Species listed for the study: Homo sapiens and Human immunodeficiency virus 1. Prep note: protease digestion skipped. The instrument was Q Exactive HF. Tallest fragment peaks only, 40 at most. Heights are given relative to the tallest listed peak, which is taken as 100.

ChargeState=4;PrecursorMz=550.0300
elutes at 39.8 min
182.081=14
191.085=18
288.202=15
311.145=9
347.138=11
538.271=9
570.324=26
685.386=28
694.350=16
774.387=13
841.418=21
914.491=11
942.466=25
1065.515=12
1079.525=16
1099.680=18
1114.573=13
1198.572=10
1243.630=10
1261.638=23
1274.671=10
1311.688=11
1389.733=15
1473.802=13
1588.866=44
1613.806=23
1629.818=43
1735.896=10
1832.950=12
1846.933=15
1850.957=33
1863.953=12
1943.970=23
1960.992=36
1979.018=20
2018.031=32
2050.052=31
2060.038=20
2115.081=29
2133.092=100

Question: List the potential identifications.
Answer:
1. M[+15.9949]AQFDAKKFAETQPKKDTP (confidence 0.99)

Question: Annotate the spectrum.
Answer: 191.09 -> a2, 347.14 -> b3, 570.32 -> y5-18, 685.39 -> y6, 914.49 -> y8, 1065.52 -> b9-18, 1114.57 -> y10, 1243.63 -> y11-18, 1261.64 -> y11, 1389.73 -> y12, 1588.87 -> y14, 1832.95 -> y16-18, 1850.96 -> y16, 1960.99 -> y17-18, 1979.02 -> y17, 2018.03 -> b18-64, 2050.05 -> y18
Another precursor seems to contribute: KIWHHTFYNELR (3+, m/z 548.62): 288.20 -> y2, 694.35 -> y5, 841.42 -> y6, 942.47 -> y7, 1079.53 -> y8